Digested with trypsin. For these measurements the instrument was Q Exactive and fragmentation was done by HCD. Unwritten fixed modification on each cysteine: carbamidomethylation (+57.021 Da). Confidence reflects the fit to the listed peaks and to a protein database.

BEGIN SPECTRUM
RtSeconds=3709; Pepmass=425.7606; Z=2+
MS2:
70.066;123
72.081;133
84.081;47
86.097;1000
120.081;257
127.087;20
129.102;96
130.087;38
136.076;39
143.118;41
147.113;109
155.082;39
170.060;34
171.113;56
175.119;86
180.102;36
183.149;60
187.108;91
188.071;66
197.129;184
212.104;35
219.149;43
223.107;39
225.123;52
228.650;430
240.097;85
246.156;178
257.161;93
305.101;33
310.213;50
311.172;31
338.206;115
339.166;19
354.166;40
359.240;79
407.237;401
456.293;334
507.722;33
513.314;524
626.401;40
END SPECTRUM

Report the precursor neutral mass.
849.507 Da [(m/z − 1.00728) × 2].

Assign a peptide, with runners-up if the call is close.
[Gln->pyro-Glu]-QLLGPIAR - 0.99

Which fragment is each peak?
{"y1": 175.119, "y2": 246.156, "y3": 359.240, "y4": 456.293, "y4²⁺": 228.650, "y5": 513.314, "y5²⁺": 257.161, "y6": 626.401, "b2": 225.123, "b3": 338.206, "a2": 197.129, "a3": 310.213, "int(GP-CO)": 127.087, "int(LG-CO)": 143.118, "int(GP)": 155.082, "int(LG)": 171.113, "P immonium": 70.066, "L/I immonium": 86.097}

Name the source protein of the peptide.
UDP-glucose:glycoprotein glucosyltransferase (PSYICH_LOCUS4125, A0A9P0GAM0), residues 1016 to 1023.

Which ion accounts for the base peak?
At m/z 86.097 the ion is L/I immonium, which denotes the immonium ion of leucine or isoleucine.